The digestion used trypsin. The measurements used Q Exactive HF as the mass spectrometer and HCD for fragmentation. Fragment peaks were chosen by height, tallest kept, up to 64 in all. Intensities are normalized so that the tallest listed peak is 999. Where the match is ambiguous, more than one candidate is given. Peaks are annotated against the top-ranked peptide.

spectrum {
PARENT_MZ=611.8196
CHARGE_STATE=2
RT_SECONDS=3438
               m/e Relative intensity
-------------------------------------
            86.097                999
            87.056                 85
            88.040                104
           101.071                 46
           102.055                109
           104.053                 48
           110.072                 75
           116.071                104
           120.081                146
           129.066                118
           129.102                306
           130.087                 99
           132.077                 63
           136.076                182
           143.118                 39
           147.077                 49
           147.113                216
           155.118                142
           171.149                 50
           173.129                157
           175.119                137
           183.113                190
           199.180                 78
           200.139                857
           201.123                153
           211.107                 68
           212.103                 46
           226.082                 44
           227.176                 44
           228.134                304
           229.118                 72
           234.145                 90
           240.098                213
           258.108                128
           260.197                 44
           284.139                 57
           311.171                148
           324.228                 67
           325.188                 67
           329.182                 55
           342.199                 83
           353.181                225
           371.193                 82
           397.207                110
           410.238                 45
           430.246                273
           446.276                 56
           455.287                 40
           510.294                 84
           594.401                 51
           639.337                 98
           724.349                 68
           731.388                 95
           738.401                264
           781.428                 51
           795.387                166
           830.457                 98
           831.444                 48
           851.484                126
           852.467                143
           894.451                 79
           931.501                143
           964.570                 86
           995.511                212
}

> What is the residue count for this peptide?
Peptide length = 10 residues.

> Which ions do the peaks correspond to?
147.113 y1 +K
430.246 y3 +PW
724.349 y5 +FM[Oxidation]
795.387 y6 +A
894.451 y7 +V
995.511 y8 +T
228.134 b2 +NL
329.182 b3 +T
129.102 y1-H2O
130.087 y1-NH3
731.388 y6-CH4SO
830.457 y7-CH4SO
931.501 y8-CH4SO
211.107 b2-NH3
311.171 b3-H2O
410.238 b4-H2O
87.056 a1
200.139 a2
173.129 internal-TV-CO
183.113 internal-TV-H2O
201.123 internal-TV
284.139 internal-PW
86.097 L/I immonium
104.053 M immonium
120.081 F immonium

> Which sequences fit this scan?
#1 NLTVAFM[Oxidation]PWK: 0.99